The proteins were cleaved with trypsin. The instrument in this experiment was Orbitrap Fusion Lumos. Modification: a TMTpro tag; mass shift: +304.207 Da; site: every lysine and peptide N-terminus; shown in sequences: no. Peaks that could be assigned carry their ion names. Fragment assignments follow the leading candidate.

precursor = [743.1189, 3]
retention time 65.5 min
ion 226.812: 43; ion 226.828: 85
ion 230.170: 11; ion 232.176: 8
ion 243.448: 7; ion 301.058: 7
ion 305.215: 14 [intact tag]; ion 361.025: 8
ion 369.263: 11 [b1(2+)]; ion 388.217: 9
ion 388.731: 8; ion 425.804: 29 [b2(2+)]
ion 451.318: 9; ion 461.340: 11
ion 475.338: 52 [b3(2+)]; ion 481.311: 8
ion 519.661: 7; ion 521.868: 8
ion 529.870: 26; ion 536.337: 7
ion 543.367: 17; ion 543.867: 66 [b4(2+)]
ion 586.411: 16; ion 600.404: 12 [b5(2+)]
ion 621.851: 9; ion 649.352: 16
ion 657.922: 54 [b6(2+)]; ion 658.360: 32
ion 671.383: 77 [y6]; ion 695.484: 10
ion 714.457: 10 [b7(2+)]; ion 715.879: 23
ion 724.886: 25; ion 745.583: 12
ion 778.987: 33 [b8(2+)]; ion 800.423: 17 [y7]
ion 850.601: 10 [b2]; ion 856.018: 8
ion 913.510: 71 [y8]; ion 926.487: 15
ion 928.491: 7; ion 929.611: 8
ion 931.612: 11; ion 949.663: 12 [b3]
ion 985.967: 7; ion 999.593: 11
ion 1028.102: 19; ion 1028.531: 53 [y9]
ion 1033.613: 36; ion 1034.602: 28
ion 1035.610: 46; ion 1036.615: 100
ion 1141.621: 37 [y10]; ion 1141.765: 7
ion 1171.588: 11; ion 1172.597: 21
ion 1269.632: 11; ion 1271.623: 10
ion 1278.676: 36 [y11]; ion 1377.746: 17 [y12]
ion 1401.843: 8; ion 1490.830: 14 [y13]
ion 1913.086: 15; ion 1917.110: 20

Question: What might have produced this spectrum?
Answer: KIVHIDIEPTQIGR, 0.99

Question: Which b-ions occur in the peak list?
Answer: b1, b2, b3, b4, b5, b6, b7 and b8.

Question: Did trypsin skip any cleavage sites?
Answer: 1 in total, after K1.

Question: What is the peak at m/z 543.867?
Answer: The ion b4(2+) gives the peak at m/z 543.867; it corresponds to the first 4 residues (KIVH), charge 2+.